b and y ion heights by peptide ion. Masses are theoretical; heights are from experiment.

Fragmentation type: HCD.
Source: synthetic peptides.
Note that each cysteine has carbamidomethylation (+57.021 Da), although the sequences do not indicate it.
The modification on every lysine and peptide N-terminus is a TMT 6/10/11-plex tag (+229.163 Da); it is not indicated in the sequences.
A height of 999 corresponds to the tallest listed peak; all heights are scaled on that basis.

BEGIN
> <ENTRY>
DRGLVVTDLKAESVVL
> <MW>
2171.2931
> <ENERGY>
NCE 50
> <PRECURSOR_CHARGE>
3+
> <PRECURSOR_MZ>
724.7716
(132.10 190) y1
(231.17 340) y2
(251.15 130) b2^2
(279.66 200) b3^2
(336.21 180) b4^2
(345.20 290) b1
(385.74 290) b5^2
(435.27 150) b6^2
(485.80 60) b7^2
(501.30 170) b2
(543.31 999) b8^2
(599.85 90) b9^2
(671.40 230) b4
(701.92 50) y11^2
(770.47 250) b5
(778.48 130) b10^2
(814.00 70) b11^2
(869.54 60) b6
(970.59 70) b7
(1085.62 669) b8
(1198.70 90) b9
END

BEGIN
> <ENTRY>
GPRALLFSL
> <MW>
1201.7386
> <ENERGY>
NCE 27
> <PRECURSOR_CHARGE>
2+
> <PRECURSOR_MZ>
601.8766
(132.10 80) y1
(219.13 480) y2
(287.19 70) b1
(306.19 40) b4^2
(362.74 80) b5^2
(366.20 140) y3
(419.28 190) b6^2
(492.81 629) b7^2
(536.33 999) b8^2
(540.35 30) b3
(592.37 40) y5
(724.47 60) b5
(837.55 110) b6
(916.56 50) y8
(984.62 140) b7
END

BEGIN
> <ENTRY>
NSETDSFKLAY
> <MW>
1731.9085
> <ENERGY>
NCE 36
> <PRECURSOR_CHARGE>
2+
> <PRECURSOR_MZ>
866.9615
(344.21 450) b1
(431.25 230) b2
(560.29 370) b3
(661.34 150) b4
(684.36 879) b8^2
(723.46 300) y4
(740.91 430) b9^2
(776.36 999) b5
(863.39 440) b6
(870.53 130) y5
(957.56 549) y6
(1010.46 350) b7
(1072.59 80) y7
(1173.64 150) y8
(1302.68 50) y9
(1389.71 120) y10
END

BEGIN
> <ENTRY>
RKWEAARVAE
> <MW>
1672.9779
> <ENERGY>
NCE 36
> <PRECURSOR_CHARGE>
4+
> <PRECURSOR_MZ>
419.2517
(148.06 885) y1
(193.64 171) b1^2
(219.10 342) y2
(248.51 86) b2^3
(310.54 86) b3^3
(353.56 599) b4^3
(372.27 143) b2^2
(377.23 171) b5^3
(400.91 285) b6^3
(452.95 257) b7^3
(465.31 57) b3^2
(474.27 143) y4
(485.97 29) b8^3
(529.83 86) b4^2
(545.30 514) y5
(565.35 57) b5^2
(600.87 171) b6^2
(616.34 999) y6
(644.86 86) y9^2
(745.38 257) y7
(931.46 143) y8
END

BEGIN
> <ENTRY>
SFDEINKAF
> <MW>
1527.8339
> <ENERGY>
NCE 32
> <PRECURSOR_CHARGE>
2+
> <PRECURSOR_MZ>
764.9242
(317.20 290) b1
(464.27 110) b2
(579.30 999) b3
(594.38 220) y3
(646.87 739) b7^2
(682.38 939) b8^2
(708.34 400) b4
(708.42 260) y4
(821.42 190) b5
(821.51 210) y5
(935.47 200) b6
(950.55 829) y6
(1065.58 270) y7
(1212.65 250) y8
END